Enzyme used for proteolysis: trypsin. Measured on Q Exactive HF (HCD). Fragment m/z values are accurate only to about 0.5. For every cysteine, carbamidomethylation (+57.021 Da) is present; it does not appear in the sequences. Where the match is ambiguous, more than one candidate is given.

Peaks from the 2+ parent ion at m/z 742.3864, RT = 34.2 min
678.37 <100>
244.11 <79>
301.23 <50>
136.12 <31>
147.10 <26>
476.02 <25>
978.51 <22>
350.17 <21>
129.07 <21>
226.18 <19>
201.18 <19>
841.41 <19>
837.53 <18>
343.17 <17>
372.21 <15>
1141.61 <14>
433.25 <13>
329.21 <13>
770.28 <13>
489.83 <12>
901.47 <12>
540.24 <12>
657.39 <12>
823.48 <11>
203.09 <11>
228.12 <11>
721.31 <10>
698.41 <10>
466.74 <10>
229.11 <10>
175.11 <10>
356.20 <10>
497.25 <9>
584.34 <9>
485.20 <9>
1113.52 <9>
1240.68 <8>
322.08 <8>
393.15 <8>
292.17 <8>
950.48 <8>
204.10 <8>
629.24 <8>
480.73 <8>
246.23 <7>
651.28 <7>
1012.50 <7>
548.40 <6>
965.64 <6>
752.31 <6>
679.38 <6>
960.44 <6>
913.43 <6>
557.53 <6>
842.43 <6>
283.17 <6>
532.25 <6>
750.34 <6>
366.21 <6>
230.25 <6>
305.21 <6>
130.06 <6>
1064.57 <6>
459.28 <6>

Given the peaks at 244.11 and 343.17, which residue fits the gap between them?
The difference is 99.06, which corresponds to valine (V), residue mass 99.07.

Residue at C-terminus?
K = lysine.

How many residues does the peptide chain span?
12 residues long.

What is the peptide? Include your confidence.
EVYQHLAHYVPK
Reliability: 99%

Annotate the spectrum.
[(147.10, "y1 +K"), (244.11, "y2 +P"), (343.17, "y3 +V"), (657.39, "b5"), (770.28, "b6 +L"), (841.41, "b7 +A"), (978.51, "b8 +H"), (489.83, "b8(2+)"), (1141.61, "b9 +Y"), (1240.68, "b10 +V"), (129.07, "y1-H2O"), (226.18, "y2-H2O"), (752.31, "b6-H2O"), (823.48, "b7-H2O"), (960.44, "b8-H2O"), (201.18, "a2"), (629.24, "a5"), (950.48, "a8"), (1113.52, "a9"), (136.12, "imm(Y)"), (842.43, "b7 isotope")]